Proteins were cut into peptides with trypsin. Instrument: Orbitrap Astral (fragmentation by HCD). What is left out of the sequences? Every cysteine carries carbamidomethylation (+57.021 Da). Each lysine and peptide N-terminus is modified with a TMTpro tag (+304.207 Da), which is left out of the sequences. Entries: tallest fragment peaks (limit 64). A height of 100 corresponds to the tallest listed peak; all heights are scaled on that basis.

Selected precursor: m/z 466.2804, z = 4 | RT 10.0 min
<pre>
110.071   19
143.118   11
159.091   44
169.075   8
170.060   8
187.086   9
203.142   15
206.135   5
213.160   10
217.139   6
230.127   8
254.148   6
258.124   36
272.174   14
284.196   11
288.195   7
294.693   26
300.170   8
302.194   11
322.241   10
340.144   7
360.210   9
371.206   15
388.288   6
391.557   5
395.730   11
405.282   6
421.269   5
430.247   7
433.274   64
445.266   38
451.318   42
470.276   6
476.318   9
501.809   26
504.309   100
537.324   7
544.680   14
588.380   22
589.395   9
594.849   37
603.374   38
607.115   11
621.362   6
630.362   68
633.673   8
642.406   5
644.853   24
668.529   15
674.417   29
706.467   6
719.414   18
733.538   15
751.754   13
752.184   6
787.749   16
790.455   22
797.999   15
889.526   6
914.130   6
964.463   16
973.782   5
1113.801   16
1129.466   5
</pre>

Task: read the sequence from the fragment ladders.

Precursor m/z = 466.2804, charge = 4+, neutral mass = 1861.092 Da.

y ladder as read from the C-terminus, with water plus a proton (19.018) as the base:
y1 451.318: +432.300 = K(+304.21)
y2 588.380: +137.062 = H
y3 719.414: +131.034 = M
y4 790.455: +71.041 = A
y5 889.526: +99.071 = V
From: last y ion; to: whole peptide (MH+); difference: 972.57 = unidentified residues

With a proton (1.007) as the starting point, the b ladder from the N-terminus reads:
b1 433.274: +432.267 = Q with the terminal +304.21
b2 504.309: +71.035 = A
b3 603.374: +99.065 = V
b4 674.417: +71.043 = A

Joining the ladders at b 674.417 and y 889.526: 299.16 = a gap, perhaps L/I + W

Reading, N- to C-terminus: QAVA<gap 299.16>VAMHK (unresolved stretches are given as masses).

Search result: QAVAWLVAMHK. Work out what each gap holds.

299.16 = WL (calculated 299.163)
The whole peptide comes to 1861.089 Da, against 1861.092 measured.

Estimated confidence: 0.99
Annotation: imm. H = 110.071 | imm. W = 159.091 | int. LV = 213.160 | int. AW-CO = 230.127 | int. AW = 258.124 | int. WL-CO = 272.174 | int. LVA = 284.196 | y2++ = 294.693 | int. WL = 300.170 | int. AMH = 340.144 | y3++ = 360.210 | int. AWL = 371.206 | y4++ = 395.730 | a1 = 405.282 | b1 = 433.274 | y5++ = 445.266 | y1 = 451.318 | int. VAWL = 470.276 | a2 = 476.318 | y6++ = 501.809 | b2 = 504.309 | y2 = 588.380 | y7++ = 594.849 | b3 = 603.374 | y8++ = 630.362 | b4 = 674.417 | y3 = 719.414 | y4 = 790.455 | y5 = 889.526